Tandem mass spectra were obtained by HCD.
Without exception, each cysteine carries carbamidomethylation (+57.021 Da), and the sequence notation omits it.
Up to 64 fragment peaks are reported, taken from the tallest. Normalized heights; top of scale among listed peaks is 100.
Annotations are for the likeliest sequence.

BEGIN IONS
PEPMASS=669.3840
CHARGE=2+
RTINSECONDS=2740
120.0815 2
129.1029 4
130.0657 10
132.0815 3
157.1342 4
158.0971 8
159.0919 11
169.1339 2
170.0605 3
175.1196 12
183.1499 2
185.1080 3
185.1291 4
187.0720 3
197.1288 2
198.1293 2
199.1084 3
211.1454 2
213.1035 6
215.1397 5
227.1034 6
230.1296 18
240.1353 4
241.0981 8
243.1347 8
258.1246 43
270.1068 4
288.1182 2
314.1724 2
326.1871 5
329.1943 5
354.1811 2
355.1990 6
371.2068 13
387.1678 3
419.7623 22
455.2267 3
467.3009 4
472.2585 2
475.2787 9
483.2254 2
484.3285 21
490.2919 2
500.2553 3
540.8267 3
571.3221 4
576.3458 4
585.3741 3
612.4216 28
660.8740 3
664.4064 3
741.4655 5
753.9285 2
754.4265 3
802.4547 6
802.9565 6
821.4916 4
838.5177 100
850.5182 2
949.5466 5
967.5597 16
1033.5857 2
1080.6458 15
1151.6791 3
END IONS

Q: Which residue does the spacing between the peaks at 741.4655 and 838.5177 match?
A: The spacing of 97.0522 matches proline (P), whose residue mass is 97.0528.

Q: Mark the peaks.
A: 175.12 -> y1 +R, 484.33 -> y4 +PLV, 612.42 -> y5 +K, 741.47 -> y6 +E, 838.52 -> y7 +P, 419.76 -> y7^2+, 967.56 -> y8 +E, 1080.65 -> y9 +L, 540.83 -> y9^2+, 1151.68 -> y10 +A, 576.35 -> y10^2+, 258.12 -> b2 +WA, 371.21 -> b3 +L, 500.26 -> b4 +E, 467.30 -> y4-NH3, 821.49 -> y7-NH3, 949.55 -> y8-H2O, 475.28 -> y8-H2O^2+, 230.13 -> a2, 472.26 -> a4, 660.87 -> parent-NH3^2+, 157.13 -> int. AL-CO, 183.15 -> int. PL-CO, 185.13 -> int. AL, 199.11 -> int. EP-CO, 211.15 -> int. PL, 215.14 -> int. LE-CO, 227.10 -> int. EP, 243.13 -> int. LE, 314.17 -> int. ALE, 355.20 -> int. PEK, 664.41 -> int. PEKPLV, 159.09 -> immonium W

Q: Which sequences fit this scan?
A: WALEPEKPLVR
ID confidence: very high, 99%